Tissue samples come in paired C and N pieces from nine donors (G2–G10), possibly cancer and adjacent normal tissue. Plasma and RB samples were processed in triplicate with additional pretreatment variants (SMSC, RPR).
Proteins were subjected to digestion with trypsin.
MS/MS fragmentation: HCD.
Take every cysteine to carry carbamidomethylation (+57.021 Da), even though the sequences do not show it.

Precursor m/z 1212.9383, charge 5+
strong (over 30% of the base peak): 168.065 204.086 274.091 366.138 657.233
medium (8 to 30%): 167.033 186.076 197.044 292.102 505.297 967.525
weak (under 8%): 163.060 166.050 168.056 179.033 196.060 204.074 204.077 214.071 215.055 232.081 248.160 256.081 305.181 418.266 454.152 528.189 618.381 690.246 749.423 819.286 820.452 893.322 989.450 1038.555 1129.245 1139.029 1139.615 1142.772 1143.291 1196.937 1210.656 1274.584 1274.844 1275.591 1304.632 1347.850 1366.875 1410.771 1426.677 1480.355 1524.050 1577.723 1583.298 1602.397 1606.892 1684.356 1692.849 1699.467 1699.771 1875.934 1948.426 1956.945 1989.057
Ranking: {"QLAHQSNSTNIFFSPVSIATAFAMLSLGTK plus an N-glycan near 2879 Da; its composition is open": "90%"}
Precursor neutral mass: 6059.655 Da
Identified fragments: 168.065 (HexNAc-2H2O); 186.076 (HexNAc-H2O); 204.086 (HexNAc); 248.160 (y2); 274.091 (NeuAc-H2O); 292.102 (NeuAc); 305.181 (y3); 366.138 (HexHexNAc); 418.266 (y4); 505.297 (y5); 528.189 (Hex2HexNAc); 618.381 (y6); 657.233 (HexHexNAcNeuAc); 749.423 (y7); 820.452 (y8); 967.525 (y9); 1038.555 (y10); 1139.615 (y11); 1210.656 (y12); 1304.632 (Y4^3+); 1410.771 (y14); 1606.892 (y16); 1692.849 (Y1^2+)